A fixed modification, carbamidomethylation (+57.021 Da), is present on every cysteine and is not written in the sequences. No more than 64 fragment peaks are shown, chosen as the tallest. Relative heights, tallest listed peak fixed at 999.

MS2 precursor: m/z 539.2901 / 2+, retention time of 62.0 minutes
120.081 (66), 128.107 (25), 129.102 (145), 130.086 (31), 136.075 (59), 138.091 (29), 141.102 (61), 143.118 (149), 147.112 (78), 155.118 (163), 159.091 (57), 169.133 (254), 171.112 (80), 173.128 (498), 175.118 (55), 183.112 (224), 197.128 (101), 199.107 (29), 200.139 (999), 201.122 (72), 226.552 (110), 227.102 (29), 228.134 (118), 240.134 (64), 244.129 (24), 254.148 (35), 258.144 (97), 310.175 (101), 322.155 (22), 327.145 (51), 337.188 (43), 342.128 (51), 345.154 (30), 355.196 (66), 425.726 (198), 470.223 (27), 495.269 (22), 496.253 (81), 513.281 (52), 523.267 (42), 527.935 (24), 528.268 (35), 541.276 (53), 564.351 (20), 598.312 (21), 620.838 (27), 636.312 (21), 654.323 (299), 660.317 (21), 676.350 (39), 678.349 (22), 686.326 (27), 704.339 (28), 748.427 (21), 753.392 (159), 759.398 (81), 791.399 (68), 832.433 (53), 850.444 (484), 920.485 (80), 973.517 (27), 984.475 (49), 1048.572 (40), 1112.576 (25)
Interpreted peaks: 147.112 y1, 310.175 y2, 496.253 y3, 654.323 y5, 753.392 y6, 850.444 y7, 425.726 y7^2, 228.134 b2, 129.102 y1-H2O, 130.086 y1-NH3, 636.312 y5-H2O, 832.433 y7-H2O, 200.139 a2, 169.133 PV-CO internal, 197.128 PV internal, 240.134 VGT-H2O internal, 254.148 PVG internal, 258.144 VGT internal, 327.145 GTW-H2O internal, 345.154 GTW internal, 355.196 PVGT internal, 541.276 PVGTW internal, 704.339 PVGTWY internal, 136.075 Imm-Y, 159.091 Imm-W
Peptide: NLPVGTWYK
Probability correct: 0.99
Chemical formula: C52H76N12O13 | Calculated monoisotopic mass: 1076.5655 Da | Mass error: +0.2 ppm | Share of listed intensity explained: 59% | Cleavages seen: 6 of 8 | Species: Fervidobacterium changbaicum

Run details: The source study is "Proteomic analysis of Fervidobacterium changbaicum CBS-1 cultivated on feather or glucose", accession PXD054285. Sample origin: Fervidobacterium changbaicum. Recorded for this sample: strain: CBS-1; genome: CP026721. Digestion was done with trypsin. Spectra were acquired on Orbitrap Exploris 480.